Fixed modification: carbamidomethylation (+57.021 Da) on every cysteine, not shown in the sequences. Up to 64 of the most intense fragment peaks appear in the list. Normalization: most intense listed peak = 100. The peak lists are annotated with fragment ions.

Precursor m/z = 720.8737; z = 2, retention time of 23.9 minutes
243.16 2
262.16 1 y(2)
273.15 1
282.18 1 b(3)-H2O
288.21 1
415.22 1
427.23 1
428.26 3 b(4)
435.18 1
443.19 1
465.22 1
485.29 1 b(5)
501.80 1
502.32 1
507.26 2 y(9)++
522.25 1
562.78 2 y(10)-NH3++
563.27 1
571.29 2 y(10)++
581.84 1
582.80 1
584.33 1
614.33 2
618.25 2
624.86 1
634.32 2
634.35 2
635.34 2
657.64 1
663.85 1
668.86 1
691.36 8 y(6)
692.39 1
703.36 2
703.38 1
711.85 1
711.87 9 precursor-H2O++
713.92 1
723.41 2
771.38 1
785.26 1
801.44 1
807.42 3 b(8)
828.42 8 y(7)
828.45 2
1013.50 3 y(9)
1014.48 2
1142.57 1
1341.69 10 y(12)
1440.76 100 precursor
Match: VSLQGQHGPFQSR
ID confidence: almost certain, 99%
Mods: none; Formula: C62H97N21O19; Theoretical neutral mass: 1439.7270 Da; Error: +4.1 ppm; Intensity explained: 75%; Bonds covered: 8 of 12; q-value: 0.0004; Precursor neutral mass: 1439.733 Da; Termini: one end was not made by the enzyme; Stretches of unproven order: S2-L3, P9-Q11, S12-R13

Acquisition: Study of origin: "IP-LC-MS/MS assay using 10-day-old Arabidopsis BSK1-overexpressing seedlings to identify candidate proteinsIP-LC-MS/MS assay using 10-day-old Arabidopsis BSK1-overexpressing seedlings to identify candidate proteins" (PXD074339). Organism(s): Arabidopsis thaliana. Recorded for this sample: material: seedlings; time: 10 days; extract: anti-GFP immunoprecipitation. enzyme=trypsin. The instrument in this experiment was timsTOF Pro; ions were fragmented by CID.